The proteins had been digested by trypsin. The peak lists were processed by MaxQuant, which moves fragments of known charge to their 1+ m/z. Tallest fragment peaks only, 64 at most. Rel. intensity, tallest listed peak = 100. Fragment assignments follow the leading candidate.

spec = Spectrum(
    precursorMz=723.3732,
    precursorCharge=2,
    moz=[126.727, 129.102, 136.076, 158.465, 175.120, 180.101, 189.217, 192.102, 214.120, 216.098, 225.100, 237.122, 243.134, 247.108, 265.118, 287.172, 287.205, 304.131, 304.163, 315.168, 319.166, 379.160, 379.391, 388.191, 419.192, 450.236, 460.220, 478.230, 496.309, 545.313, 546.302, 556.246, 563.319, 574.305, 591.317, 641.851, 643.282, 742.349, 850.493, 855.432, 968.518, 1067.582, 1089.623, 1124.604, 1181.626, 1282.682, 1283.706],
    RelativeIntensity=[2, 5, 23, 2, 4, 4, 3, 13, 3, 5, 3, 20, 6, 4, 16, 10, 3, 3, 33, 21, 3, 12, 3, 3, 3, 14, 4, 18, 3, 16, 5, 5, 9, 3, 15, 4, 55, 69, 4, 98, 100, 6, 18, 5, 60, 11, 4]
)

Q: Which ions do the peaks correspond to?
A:
- 968.518: y8
- 855.432: y7
- 742.349: y6
- 1181.626: y11
- 643.282: y5
- 304.163: y2
- 136.076: Y immonium
- 315.168: int(TGGV)
- 237.122: a2
- 478.230: b5
- 265.118: b2
- 591.317: b6
- 450.236: a5
- 379.160: b4
- 1282.682: y12
- 563.319: a6
- 1067.582: y9
- 556.246: y4
- 1124.604: y10
- 216.098: int(TGG)
- 247.108: b2-H2O
- 641.851: y12++
- 460.220: b5-H2O
- 175.120: y1
- 419.192: y3
- 225.100: int(SH)
- 304.131: b3-H2O
- 214.120: int(GGV)

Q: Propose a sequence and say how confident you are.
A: YTGGVILVSHDER
ID confidence: 0.99

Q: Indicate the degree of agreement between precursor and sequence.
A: The mass error is +0.6 ppm, as the calculated m/z is 723.3728.

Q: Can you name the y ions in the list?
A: y1, y2, y3, y4, y5, y6, y7, y8, y9, y10, y11 and y12.

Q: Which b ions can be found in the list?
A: b2, b4, b5 and b6.

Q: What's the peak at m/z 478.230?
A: The signal at m/z 478.230 is annotated b5: the first 5 residues (YTGGV), charge 1+.